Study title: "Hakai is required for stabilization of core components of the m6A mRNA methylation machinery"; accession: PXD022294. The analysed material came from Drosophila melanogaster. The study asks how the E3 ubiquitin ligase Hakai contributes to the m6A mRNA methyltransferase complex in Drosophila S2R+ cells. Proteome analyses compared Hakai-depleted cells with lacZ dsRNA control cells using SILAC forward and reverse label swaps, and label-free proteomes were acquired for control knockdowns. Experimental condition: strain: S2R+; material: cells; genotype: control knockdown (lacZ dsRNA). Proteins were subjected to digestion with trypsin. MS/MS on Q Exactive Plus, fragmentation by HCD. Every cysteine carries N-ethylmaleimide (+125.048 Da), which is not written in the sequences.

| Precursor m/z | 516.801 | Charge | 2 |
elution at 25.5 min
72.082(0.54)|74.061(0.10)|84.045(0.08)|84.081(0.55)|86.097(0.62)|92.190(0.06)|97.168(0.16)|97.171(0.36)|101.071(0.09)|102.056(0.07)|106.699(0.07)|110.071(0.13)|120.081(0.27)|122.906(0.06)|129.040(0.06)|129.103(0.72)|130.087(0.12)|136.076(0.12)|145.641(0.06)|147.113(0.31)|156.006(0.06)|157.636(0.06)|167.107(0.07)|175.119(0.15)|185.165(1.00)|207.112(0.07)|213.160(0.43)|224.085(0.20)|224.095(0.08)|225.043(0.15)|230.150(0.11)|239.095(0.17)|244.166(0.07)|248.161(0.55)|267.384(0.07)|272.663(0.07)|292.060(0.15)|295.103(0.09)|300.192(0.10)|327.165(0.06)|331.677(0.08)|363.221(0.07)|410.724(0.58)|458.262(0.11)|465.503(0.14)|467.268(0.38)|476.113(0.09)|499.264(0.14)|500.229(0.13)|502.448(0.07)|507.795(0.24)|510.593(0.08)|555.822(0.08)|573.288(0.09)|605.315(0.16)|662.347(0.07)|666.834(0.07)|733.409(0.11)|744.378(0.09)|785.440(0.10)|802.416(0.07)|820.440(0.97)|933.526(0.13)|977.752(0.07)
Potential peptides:
#1 VLSKEVETK: very high
Modifications: none | Formula: C45H81N11O16 | Intensity explained: 65% | Backbone bonds with an ion: 6 of 8 | Observed mass: 1031.587 Da
Peaks accounted for:
immonium V: 72.082
immonium T: 74.061
immonium E-H2O: 84.045
immonium K-NH3: 84.081
immonium L/I: 86.097
immonium E: 102.056
y1-H2O: 129.103
y1-NH3: 130.087
y1: 147.113
a2: 185.165
b2: 213.160
y2-H2O: 230.150
y2: 248.161
b3: 300.192
y7++: 410.724
y4-H2O: 458.262
y8++: 467.268
p-H2O++: 507.795
y5: 605.315
y6: 733.409
b7: 785.440
y7: 820.440
y8: 933.526